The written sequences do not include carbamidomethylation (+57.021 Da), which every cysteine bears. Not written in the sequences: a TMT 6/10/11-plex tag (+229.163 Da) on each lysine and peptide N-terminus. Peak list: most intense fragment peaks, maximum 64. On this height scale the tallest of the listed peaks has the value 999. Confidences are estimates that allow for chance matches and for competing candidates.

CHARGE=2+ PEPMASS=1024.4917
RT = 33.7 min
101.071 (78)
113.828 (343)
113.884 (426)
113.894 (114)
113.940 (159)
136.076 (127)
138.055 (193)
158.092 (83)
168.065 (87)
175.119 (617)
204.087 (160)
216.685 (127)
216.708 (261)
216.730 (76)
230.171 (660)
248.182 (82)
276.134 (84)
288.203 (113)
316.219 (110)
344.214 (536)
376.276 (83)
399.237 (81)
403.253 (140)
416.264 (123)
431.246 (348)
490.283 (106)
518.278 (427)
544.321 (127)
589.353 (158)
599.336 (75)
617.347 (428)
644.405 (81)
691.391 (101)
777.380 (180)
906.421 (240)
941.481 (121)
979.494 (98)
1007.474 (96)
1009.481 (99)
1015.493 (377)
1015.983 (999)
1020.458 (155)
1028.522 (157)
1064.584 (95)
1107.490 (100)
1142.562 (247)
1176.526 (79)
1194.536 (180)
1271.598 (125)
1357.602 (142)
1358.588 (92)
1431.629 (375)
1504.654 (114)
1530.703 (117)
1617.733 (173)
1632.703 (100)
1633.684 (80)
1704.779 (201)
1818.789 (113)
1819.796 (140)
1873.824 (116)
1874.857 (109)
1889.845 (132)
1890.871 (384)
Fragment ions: 175.12 is y1 +R | 288.20 is y2 +L | 416.26 is y3 +Q | 544.32 is y4 +Q | 691.39 is y5 +F | 941.48 is y7 +SY | 1028.52 is y8 +S | 1142.56 is y9 +N | 1271.60 is y10 +E | 1431.63 is y11 +C | 1530.70 is y12 +V | 1617.73 is y13 +S | 1704.78 is y14 +S | 344.21 is b1 +N | 431.25 is b2 +S | 518.28 is b3 +S | 617.35 is b4 +V | 777.38 is b5 +C | 906.42 is b6 +E | 1020.46 is b7 +N | 1107.49 is b8 +S | 1194.54 is b9 +S | 1357.60 is b10 +Y | 1504.65 is b11 +F | 1632.70 is b12 +Q | 1873.82 is b14 +QL | 158.09 is y1-NH3 | 399.24 is y3-NH3 | 599.34 is b4-H2O | 1176.53 is b9-H2O | 316.22 is a1 | 403.25 is a2 | 490.28 is a3 | 589.35 is a4 | 1015.49 is prec-H2O^2+ | 1015.98 is prec-NH3^2+ | 276.13 is int. FQ | 101.07 is Q immonium | 136.08 is Y immonium | 230.17 is intact tag
Top candidate: NSSVCENSSYFQQLR
P(correct): 99%
PTMs: only the fixed ones
Monoisotopic mass: 2046.9632 Da
Precursor error: +2.8 ppm
Matched intensity: 71%
Bonds covered: 14 of 14
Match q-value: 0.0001
Neutral mass: 2046.969 Da

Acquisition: Derived from Rattus norvegicus. The sample: material: adenohypophysis; multiplexed conditions: negative control and GnRH (gonadorelin) treated. The protein sample was treated with trypsin for digestion. Acquired on Q Exactive HF with HCD.